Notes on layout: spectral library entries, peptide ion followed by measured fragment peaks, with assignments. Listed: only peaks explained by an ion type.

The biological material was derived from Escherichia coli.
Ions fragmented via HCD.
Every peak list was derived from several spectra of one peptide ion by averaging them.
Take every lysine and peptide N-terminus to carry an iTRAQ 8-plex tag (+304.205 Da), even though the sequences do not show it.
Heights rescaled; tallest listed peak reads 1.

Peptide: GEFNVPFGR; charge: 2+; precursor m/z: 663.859
102.056/0.19 immonium E
158.094/0.22 y1-NH3
175.120/1.00 y1
305.210/0.49 tag ion
362.233/0.24 b1
459.239/0.47 y4-NH3
463.283/0.18 a2
476.265/0.65 y4
491.279/0.31 b2
638.343/0.15 b3
752.390/0.60 b4
823.456/0.15 a5
836.449/0.24 y7
851.458/0.30 b5
Reliability: 0.99

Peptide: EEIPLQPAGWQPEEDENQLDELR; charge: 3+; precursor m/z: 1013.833
101.072/0.47 immonium Q
102.056/0.10 immonium E
159.093/0.79 immonium W
175.120/0.69 y1
226.120/0.48 int PAG
288.205/0.53 y2
305.211/0.34 tag ion
339.205/0.25 int PLQ
412.200/0.20 int WQP
417.250/0.38 y3
434.252/0.34 b1
540.259/0.24 int PAGWQ
563.300/0.90 b2
564.312/0.12 int PLQPAG
645.366/0.10 y5
648.388/0.12 a3
773.441/0.12 b4
886.516/0.33 b5
1016.523/0.26 y8
1239.680/0.22 b9
1486.677/0.81 y12
1487.679/1.00 y12 isotope
1488.661/0.38 y12 2nd isotope
Reliability: 0.99